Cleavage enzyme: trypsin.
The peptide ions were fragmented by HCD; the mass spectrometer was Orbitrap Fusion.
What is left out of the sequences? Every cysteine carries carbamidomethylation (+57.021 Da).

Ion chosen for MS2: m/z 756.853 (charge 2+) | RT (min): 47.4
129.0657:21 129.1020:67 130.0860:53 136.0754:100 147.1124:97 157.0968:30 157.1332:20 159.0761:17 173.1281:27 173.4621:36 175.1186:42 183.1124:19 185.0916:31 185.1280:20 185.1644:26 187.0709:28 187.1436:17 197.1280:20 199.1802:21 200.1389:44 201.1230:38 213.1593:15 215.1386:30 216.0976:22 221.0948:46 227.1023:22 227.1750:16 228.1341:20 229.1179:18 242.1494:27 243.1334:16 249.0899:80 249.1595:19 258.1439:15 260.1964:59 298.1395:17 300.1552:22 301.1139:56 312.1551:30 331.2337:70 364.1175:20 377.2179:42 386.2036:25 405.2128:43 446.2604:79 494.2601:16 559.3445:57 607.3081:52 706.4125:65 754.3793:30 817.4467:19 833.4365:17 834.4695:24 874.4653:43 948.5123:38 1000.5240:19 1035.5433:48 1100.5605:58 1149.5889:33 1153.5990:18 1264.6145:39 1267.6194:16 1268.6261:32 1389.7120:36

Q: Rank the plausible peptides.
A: M[Oxidation]TDNSNQFLDALK
Est. probability: 99%

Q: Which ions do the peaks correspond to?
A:
147.1124	y1
249.0899	b2
446.2604	y4
331.2337	y3
129.1020	y1-H2O
706.4125	y6
260.1964	y2
559.3445	y5
130.0860	y1-NH3
1035.5433	y9
221.0948	a2
1264.6145	y11
948.5123	y8
1149.5889	y10
185.0916	b2-CH4SO
834.4695	y7
300.1552	int. LDA
364.1175	b3
817.4467	y7-NH3
Apparently also in the isolation window: GENIPEPGIPESFK (2+), giving b2 187.0709, b3 301.1139, y5 607.3081, y8 874.4653, y10 1100.5605